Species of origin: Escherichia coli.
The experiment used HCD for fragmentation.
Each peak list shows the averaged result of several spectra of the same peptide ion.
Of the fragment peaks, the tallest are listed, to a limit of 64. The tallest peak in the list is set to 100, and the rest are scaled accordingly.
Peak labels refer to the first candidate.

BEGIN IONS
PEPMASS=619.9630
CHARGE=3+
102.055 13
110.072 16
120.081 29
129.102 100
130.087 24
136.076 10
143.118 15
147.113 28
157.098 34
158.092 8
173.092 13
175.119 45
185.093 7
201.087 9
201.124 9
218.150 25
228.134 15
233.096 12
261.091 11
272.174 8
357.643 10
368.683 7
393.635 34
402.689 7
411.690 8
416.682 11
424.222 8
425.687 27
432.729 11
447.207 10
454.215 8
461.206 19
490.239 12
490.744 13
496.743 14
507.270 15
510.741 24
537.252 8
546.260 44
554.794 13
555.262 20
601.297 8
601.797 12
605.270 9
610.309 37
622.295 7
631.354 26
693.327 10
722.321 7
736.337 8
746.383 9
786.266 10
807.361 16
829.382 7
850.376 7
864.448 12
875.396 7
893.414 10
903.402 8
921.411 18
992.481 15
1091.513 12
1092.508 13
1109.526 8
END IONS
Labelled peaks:
* 175.119 = y1+ +R
* 507.270 = y4+ +NFA
* 622.295 = y5+ +D
* 157.098 = b2+ +GV
* 228.134 = b3+ +A
* 807.361 = b8+
* 158.092 = y1-NH3+
* 490.239 = y4-NH3+
* 605.270 = y5-NH3+
* 129.102 = a2+
* 102.055 = immonium E
* 120.081 = immonium F
First choice: GVAVEELAQVTTDNFAR with a potassium ion in place of a proton (+37.956 Da) (unlocalised), 90%